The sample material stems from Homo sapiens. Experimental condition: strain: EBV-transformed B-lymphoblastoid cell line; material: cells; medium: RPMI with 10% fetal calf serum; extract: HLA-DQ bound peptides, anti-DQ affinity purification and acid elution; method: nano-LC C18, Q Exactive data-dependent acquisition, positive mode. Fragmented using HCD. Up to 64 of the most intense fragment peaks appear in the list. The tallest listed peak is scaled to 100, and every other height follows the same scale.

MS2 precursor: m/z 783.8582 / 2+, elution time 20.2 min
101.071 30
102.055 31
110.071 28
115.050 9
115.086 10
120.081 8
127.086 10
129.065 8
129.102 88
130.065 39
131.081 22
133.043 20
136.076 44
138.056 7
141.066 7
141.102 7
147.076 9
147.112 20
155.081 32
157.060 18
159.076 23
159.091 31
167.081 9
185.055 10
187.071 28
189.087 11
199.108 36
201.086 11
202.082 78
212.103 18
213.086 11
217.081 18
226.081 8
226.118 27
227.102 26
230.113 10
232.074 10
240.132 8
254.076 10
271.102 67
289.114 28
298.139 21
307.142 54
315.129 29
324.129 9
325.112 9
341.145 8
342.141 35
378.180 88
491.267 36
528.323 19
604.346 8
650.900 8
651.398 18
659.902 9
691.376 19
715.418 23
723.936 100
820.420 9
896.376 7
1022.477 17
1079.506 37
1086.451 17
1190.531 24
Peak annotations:
101.07 imm Q
102.06 imm E
129.10 y1-H2O
133.04 imm C(cam)
147.11 y1
185.06 b2-NH3
202.08 b2
271.10 b3-H2O
289.11 b3
307.14 y2
342.14 b4-H2O
378.18 y3
491.27 y4
604.35 y5
691.38 y6
820.42 y7
1022.48 y9
1079.51 y10
1190.53 y11-NH3
Candidate sequences:
* SNSAQGSDESLIAC[Carbamidomethyl]K [0.99]
Monoisotopic mass: 1565.6992 Da
Bonds covered: 11 of 14